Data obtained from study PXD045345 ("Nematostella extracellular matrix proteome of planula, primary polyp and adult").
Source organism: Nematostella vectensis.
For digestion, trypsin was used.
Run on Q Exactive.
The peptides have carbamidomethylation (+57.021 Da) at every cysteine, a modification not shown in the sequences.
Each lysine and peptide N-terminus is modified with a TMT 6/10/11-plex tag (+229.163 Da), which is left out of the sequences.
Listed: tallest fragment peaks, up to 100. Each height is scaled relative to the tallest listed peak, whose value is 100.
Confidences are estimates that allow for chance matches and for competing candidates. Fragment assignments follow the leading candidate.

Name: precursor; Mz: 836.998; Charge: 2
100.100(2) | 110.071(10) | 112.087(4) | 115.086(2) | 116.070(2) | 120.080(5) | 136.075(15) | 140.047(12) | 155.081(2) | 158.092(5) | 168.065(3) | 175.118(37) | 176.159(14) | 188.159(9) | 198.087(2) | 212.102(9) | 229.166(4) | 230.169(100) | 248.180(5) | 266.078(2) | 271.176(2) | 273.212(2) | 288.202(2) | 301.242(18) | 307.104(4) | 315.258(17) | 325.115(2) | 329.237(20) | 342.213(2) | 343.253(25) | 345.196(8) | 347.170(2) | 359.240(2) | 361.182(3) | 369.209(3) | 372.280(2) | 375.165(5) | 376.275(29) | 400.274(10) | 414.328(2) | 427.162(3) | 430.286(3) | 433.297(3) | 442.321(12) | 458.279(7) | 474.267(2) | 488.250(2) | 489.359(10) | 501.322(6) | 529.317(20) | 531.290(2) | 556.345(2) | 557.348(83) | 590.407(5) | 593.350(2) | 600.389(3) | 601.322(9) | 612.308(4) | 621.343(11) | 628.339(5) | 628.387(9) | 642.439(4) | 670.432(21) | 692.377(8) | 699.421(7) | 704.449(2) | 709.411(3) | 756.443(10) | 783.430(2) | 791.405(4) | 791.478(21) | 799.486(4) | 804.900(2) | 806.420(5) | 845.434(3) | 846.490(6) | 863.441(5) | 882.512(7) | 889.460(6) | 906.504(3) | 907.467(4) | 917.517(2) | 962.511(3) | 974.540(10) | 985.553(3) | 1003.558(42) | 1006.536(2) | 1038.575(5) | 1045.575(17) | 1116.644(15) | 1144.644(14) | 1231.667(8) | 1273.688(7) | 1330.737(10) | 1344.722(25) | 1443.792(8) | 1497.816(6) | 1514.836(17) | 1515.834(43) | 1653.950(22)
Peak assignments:
y1 +K	376.275
y2 +L	489.359
y3 +T	590.407
y4 +N	704.449
y5 +S	791.478
y6 +D	906.504
y7 +P	1003.558
y8 +I	1116.644
y9 +D	1231.667
y10 +V	1330.737
b1 +I	343.253
b2 +V	442.321
b3 +D	557.348
b4 +I	670.432
b6 +PD	882.512
y7-18	985.553
a1	315.258
a2	414.328
a4	642.439
intact tag	230.169
Sequence: IVDIPDSNTLK (99%)
PTMs: only the fixed ones
Chemical formula: C69[13C]8H131N15[15N]2O23
Monoisotopic mass: 1671.9813 Da
Share of listed intensity explained: 42%
Bond coverage: 10 of 10
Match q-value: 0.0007
Protein match: SMCHD1 ribosomal S5 domain-containing protein (NEMVEDRAFT_v1g243519, A7S888)
Organism: Nematostella vectensis
Residues the ladder does not order: none